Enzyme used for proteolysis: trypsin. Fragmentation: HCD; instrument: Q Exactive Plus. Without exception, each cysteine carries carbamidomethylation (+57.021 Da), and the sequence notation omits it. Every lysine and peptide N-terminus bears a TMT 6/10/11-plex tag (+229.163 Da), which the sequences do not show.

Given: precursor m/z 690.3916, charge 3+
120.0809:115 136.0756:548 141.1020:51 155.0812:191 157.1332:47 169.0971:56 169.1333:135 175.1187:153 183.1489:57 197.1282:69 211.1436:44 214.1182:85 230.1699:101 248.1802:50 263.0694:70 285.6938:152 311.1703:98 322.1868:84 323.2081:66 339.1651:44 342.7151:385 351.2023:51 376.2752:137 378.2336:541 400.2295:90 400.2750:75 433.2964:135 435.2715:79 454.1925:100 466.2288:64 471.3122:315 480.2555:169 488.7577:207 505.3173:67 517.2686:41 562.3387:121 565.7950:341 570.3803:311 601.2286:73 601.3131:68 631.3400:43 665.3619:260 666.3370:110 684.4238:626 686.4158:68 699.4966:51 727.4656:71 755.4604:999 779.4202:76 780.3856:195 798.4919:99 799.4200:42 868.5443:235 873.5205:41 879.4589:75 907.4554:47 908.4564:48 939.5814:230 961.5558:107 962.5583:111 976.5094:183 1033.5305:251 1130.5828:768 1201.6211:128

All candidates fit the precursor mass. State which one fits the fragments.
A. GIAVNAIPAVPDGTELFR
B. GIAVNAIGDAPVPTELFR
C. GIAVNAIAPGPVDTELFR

C = GIAVNAIAPGPVDTELFR.

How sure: confident
Interpreted peaks: F immonium at 120.0809, int AP-CO at 141.1020, int PG at 155.0812, int AP at 169.0971, int PV-CO at 169.1333, y1 at 175.1187, int PV at 197.1282, int VN at 214.1182, tag ion at 230.1699, y2 at 322.1868, int PGPV at 351.2023, b2 at 400.2750, y3 at 435.2715, int PGPVD at 466.2288, b3 at 471.3122, y8 2+ at 488.7577, y9 2+ at 517.2686, y10 2+ at 565.7950, b4 at 570.3803, y11 2+ at 601.3131, y5 at 665.3619, b5 at 684.4238, a6 at 727.4656, b6 at 755.4604, y6 at 780.3856, b7 at 868.5443, y7 at 879.4589, b8 at 939.5814, y8 at 976.5094, y9 at 1033.5305, y10 at 1130.5828, y11 at 1201.6211